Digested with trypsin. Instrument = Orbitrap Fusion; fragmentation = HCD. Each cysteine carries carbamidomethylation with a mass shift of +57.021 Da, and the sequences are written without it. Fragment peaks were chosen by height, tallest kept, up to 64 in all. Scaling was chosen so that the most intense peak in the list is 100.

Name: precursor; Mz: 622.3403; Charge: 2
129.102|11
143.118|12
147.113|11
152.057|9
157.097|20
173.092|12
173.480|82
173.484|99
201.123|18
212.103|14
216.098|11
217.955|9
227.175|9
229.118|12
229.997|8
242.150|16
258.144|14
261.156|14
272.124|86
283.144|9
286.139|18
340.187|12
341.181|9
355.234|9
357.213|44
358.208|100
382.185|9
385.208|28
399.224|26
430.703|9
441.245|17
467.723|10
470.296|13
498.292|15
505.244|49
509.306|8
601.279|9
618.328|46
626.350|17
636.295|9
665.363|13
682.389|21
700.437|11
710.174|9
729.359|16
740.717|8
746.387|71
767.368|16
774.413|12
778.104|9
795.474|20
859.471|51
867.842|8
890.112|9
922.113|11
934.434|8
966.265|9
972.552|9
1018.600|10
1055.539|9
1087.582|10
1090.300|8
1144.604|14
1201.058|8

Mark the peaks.
| m/z | ion |
|---|---|
| 147.113 | y1 |
| 261.156 | y2 |
| 358.208 | y3 |
| 505.244 | y4 |
| 618.328 | y5 |
| 746.387 | y6 |
| 859.471 | y7 |
| 972.552 | y8 |
| 1087.582 | y9 |
| 1144.604 | y10 |
| 157.097 | b2 |
| 272.124 | b3 |
| 385.208 | b4 |
| 498.292 | b5 |
| 626.350 | b6 |
| 341.181 | y3-NH3 |
| 441.245 | y4-CH4SO |
| 682.389 | y6-CH4SO |
| 729.359 | y6-NH3 |
| 795.474 | y7-CH4SO |
| 129.102 | a2 |
| 357.213 | a4 |
| 470.296 | a5 |
| 201.123 | int(DL-CO) |
| 212.103 | int(PN) |
| 227.175 | int(LL) |
| 229.118 | int(DL) |
| 242.150 | int(LQ) |
| 286.139 | int(GDL) |
| 355.234 | int(LLQ) |
| 399.224 | int(GDLL) |

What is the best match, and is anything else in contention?
1) VGDLLQIM(+15.99)PNK - very high, 99%

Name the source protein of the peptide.
Tr-type G domain-containing protein (CHLRE_06g284750v5, A0A2K3DPW5), residues 403 to 413.

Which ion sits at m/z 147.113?
Ion: y1. m/z: 147.113. Corresponds to the last residue (K), charge 1+.